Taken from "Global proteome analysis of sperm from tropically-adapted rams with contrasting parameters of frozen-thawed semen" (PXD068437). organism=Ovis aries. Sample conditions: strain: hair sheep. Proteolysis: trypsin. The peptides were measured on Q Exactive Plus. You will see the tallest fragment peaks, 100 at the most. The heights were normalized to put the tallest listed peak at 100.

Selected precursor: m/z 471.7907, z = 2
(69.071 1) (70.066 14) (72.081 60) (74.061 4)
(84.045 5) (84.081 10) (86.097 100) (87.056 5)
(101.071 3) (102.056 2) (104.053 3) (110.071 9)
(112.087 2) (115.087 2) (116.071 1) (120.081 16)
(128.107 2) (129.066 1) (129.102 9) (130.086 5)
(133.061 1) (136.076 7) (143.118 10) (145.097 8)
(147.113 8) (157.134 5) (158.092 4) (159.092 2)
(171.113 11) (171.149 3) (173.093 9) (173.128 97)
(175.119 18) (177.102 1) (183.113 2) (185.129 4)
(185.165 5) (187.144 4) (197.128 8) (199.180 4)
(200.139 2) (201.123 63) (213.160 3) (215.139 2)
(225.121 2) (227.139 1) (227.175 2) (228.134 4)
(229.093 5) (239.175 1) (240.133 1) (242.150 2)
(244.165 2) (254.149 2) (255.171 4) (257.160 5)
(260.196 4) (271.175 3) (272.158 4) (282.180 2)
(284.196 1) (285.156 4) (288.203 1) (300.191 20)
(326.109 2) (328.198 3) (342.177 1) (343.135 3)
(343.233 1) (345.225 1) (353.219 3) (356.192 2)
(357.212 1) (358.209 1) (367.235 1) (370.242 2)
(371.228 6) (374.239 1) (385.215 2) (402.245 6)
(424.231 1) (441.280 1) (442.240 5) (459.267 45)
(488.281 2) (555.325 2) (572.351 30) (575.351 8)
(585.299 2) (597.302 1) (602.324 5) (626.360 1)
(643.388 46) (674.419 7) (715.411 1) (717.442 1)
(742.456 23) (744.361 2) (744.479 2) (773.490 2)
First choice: SLVALGGGIR
Estimated probability: 99%
PTMs: none
Elemental formula: C41H75N13O12
Calculated mass: 941.5658 Da
Matched intensity: 72%
Stretches of unproven order: S1-L2
Fragment assignments: 72.081 is V immonium | 86.097 is L/I immonium | 112.087 is R-NH3 immonium | 143.118 is internal VA-CO | 157.134 is internal AL-CO | 158.092 is y1-NH3 | 171.113 is internal VA | 173.128 is a2 | 175.119 is y1 | 183.113 is b2-H2O | 185.129 is internal AL | 185.165 is internal LV-CO | 201.123 is b2 | 213.160 is internal LV | 228.134 is internal LGG | 242.150 is internal ALG | 271.175 is y2-NH3 | 282.180 is b3-H2O | 284.196 is internal LVA | 285.156 is internal LGGG | 288.203 is y2 | 300.191 is b3 | 328.198 is y3-NH3 | 343.233 is a4 | 345.225 is y3 | 353.219 is b4-H2O | 371.228 is b4 | 385.215 is y4-NH3 | 402.245 is y4 | 442.240 is y5-NH3 | 459.267 is y5 | 555.325 is y6-NH3 | 572.351 is y6 | 626.360 is y7-NH3 | 643.388 is y7 | 742.456 is y8